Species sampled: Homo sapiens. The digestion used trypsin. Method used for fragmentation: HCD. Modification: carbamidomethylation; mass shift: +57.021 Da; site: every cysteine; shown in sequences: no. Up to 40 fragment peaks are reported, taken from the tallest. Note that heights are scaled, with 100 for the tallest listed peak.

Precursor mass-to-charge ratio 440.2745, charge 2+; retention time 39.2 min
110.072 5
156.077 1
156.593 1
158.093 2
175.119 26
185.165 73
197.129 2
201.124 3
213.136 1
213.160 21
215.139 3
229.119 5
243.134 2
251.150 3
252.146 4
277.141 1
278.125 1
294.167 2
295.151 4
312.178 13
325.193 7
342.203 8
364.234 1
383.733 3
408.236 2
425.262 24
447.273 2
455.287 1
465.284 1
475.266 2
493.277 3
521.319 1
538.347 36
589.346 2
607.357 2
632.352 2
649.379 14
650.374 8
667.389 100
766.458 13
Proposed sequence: LVQ(+0.98)ILHR
Probability correct: 0.99
Other candidates: none close
Formula: C40H70N12O10 | Calculated monoisotopic mass: 878.5338 Da | Protein match: Rap1 GTPase-GDP dissociation stimulator 1 (RAP1GDS1, P52306) | Organism: Homo sapiens | Neutral mass: 878.534 Da
Peak labels: y1 = 175.119 | y2 = 312.178 | y3 = 425.262 | y4 = 538.347 | y5 = 667.389 | y6 = 766.458 | y6 2+ = 383.733 | b2 = 213.160 | b3 = 342.203 | b4 = 455.287 | y1-NH3 = 158.093 | y2-H2O = 294.167 | y2-NH3 = 295.151 | y3-NH3 = 408.236 | y4-NH3 = 521.319 | a2 = 185.165 | internal VQ(+0.98)-CO = 201.124 | internal Q(+0.98)I-CO = 215.139 | internal VQ(+0.98) = 229.119 | internal Q(+0.98)I = 243.134 | internal LH = 251.150 | internal ILH = 364.234 | internal Q(+0.98)ILH = 493.277 | immonium H = 110.072